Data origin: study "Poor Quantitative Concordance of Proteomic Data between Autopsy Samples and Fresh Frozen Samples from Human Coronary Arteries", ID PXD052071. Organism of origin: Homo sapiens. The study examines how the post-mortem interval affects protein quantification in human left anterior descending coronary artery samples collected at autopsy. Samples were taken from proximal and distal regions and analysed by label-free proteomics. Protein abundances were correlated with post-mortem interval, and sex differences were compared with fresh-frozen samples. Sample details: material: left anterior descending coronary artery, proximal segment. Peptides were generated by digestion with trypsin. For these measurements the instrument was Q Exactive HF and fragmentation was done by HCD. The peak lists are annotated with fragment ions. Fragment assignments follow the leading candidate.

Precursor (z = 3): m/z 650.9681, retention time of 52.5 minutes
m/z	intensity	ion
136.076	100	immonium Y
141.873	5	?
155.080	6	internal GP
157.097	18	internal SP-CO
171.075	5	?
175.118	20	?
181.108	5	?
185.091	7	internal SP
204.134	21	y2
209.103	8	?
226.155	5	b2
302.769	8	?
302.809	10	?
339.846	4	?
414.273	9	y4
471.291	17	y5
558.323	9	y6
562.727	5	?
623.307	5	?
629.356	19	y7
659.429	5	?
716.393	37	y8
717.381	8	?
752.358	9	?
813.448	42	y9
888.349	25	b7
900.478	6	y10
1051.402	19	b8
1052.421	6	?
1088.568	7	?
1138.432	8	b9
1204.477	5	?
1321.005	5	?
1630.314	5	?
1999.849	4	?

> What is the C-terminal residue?
Lysine, written K.

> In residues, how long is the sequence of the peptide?
Its length is 18 residues.

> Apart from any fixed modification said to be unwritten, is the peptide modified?
No reportable modification.

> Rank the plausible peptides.
  KPWDMDDYSPSASGPLGK, 99%